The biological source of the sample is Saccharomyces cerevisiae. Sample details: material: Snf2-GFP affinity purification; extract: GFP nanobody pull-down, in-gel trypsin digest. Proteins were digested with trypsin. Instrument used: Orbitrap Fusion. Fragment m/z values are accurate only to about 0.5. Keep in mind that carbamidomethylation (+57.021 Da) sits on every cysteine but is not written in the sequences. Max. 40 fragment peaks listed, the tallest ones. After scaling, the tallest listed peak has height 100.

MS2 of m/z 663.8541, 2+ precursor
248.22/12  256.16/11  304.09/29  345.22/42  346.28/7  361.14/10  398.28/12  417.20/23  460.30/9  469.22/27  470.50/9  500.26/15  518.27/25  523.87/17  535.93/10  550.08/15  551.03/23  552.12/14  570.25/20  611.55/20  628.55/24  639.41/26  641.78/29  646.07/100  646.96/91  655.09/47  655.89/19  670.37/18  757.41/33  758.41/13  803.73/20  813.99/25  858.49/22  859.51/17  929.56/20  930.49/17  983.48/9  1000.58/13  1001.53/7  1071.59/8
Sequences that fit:
1. [Acetyl]-IGPASDSPSKLGR [0.90]
Mods: acetylation on the N-terminus
Formula: C56H95N17O20
Calculated monoisotopic mass: 1325.6939 Da
Precursor error: -0.2 ppm
Bond coverage: 2 of 12
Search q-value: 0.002
Protein: Aryl-alcohol dehydrogenase (AAD3, A6ZTD1)
Protein positions: 2-14
Protein's organism: Saccharomyces cerevisiae
Observed mass: 1325.694 Da
Assigned peaks: 345.22: y3 | 639.41: y6-H2O | 655.09: prec-H2O++ | 670.37: b7 | 929.56: y9-NH3 | 1000.58: y10-NH3 | 1001.53: y10-NH3 isotope